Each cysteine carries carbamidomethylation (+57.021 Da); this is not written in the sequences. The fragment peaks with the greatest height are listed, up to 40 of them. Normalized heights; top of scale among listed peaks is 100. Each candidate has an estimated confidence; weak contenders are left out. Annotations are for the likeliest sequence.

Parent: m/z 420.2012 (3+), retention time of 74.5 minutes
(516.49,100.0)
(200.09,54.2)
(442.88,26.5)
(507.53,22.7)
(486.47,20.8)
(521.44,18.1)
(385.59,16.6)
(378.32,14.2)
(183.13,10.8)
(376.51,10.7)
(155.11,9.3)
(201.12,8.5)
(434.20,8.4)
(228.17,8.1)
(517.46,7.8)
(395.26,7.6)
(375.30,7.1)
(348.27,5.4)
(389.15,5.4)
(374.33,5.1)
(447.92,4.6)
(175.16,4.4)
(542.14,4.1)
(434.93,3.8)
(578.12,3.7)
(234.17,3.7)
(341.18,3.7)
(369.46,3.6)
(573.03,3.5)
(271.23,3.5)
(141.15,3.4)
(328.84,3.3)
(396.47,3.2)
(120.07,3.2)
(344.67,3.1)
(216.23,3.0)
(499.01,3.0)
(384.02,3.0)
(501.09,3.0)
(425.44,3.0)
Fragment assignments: 175.16 is y1, 374.33 is y3, 521.44 is y4, 442.88 is y7 2+, 516.49 is y8 2+, 573.03 is y9 2+, 228.17 is b2, 375.30 is b3, 200.09 is a2, 507.53 is b8 2+ or y8-H2O 2+, 120.07 is immonium F
Ranked matches: {"NIFEVPFQAR and a calcium ion in place of two protons (+37.947 Da), position not fixed by the fragments": "90%"}

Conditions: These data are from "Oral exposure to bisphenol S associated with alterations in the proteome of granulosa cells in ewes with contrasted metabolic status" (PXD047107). Sample origin: Ovis aries. The study examines how chronic oral bisphenol S exposure (0 or 50 µg/kg/day) affects the granulosa cell proteome of ewes on restricted or well-fed diets, in a 2x2 design with 4 pooled biological replicates per group. Sample details: strain: Ile-de-France; material: granulosa cells from preovulatory follicles; fraction: gel band 1. Enzymatic digestion was performed using trypsin. Measurements were performed with LTQ Orbitrap Velos as the instrument. Fragment tolerance: 0.5 m/z.